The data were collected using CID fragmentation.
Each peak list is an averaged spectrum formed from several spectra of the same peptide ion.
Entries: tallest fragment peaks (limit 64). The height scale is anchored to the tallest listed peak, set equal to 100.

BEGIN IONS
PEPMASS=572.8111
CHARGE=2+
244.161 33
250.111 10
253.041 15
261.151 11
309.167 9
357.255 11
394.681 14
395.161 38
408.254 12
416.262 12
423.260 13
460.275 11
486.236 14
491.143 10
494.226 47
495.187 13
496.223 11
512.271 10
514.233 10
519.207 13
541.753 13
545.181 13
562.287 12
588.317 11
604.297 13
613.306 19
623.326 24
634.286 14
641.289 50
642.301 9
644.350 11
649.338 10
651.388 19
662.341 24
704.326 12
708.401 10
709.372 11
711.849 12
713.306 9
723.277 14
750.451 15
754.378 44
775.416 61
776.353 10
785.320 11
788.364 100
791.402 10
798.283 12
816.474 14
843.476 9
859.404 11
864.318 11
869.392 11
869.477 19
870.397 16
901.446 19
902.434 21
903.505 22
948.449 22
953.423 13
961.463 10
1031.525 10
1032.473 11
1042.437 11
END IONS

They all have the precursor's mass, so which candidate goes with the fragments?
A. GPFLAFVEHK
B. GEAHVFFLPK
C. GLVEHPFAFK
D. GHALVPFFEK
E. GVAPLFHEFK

Answer: B
The number of matched b and y ions is 2 for A, 10 for B, 1 for C, 1 for D and 0 for E.

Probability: 0.98
What each peak is: 788.364 -> b7, 641.289 -> b6, 494.226 -> b5, 395.161 -> b4, 244.161 -> y2, 902.434 -> b8 13C, 651.388 -> y5, 613.306 -> a6, 901.446 -> b8, 750.451 -> y6, 394.681 -> b7^2, 357.255 -> y3, 642.301 -> b6 13C